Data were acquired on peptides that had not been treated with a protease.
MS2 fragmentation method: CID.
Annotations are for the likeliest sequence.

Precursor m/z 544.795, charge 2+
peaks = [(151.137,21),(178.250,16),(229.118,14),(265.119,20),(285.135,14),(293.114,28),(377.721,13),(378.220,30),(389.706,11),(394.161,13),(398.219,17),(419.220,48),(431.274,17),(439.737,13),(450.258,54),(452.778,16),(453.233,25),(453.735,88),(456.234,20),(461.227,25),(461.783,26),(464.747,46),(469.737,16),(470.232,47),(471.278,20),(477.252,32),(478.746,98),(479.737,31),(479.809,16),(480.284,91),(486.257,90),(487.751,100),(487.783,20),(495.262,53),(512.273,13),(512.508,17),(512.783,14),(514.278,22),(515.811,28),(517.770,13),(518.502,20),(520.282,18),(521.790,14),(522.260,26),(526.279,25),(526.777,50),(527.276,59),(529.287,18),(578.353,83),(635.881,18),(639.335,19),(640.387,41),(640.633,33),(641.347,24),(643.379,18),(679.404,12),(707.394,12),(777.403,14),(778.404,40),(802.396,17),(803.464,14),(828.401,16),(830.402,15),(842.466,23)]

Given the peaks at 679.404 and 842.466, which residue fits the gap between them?
Gap: 163.062 | Match: tyrosine (Y) | Residue mass: 163.063

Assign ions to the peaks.
y2-H2O (229.118); b4 (450.258); b8-H2O++ (477.252); b8++ (486.257); b5 (578.353); y5 (639.335); b6 (679.404); b7 (842.466)

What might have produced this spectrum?
GRHVKTYEV
Certainty: 99%
Also possible: none in contention

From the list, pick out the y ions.
y5.

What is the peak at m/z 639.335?
That's y5 at m/z 639.335, in other words the last 5 residues (KTYEV), charge 1+.